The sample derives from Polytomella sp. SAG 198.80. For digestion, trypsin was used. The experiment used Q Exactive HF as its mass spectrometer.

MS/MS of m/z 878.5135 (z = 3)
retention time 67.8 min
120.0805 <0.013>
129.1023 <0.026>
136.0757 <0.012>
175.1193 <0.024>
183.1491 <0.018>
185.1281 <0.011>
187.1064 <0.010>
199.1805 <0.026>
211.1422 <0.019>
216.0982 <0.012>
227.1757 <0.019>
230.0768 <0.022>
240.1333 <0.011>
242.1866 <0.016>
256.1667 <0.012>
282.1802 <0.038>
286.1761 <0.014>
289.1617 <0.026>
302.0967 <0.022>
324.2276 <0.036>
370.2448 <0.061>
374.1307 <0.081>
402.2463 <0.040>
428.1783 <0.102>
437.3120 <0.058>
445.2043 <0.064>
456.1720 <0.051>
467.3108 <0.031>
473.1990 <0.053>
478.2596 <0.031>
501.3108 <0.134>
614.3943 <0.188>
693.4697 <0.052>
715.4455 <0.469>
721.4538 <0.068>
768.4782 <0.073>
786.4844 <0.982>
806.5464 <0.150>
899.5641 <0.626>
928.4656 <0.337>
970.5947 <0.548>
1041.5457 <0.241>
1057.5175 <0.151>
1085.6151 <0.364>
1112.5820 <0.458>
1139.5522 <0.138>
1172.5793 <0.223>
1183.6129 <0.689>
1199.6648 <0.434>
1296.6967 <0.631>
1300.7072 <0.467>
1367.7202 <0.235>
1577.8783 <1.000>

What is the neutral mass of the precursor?
With 1.00728 as the proton mass, (m/z − 1.00728) × 3 = 2632.519 Da.

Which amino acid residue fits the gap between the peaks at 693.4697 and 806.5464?
It works out to 113.0767, which fits leucine or isoleucine (L/I) (residue mass 113.0841).

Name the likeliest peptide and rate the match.
1. LKQPLLIIAEDVTNDALATLVINR (99%)

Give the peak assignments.
175.12 [y1], 289.16 [y2], 402.25 [y3], 501.31 [y4], 614.39 [y5], 715.45 [y6], 786.48 [y7], 899.56 [y8], 970.59 [y9], 1085.62 [y10], 1199.66 [y11], 1300.71 [y12], 242.19 [b2], 370.24 [b3], 693.47 [b6], 806.55 [b7], 768.48 [y7-H2O], 282.18 [b5-NH3^2], 183.15 [int(PL-CO)], 185.13 [int(IA)], 199.18 [int(LL-CO)], 211.14 [int(PL)], 216.10 [int(TN)], 227.18 [int(LL)], 230.08 [int(ND)], 256.17 [int(ALA)], 286.18 [int(LAT)], 324.23 [int(PLL)], 437.31 [int(PLLI)]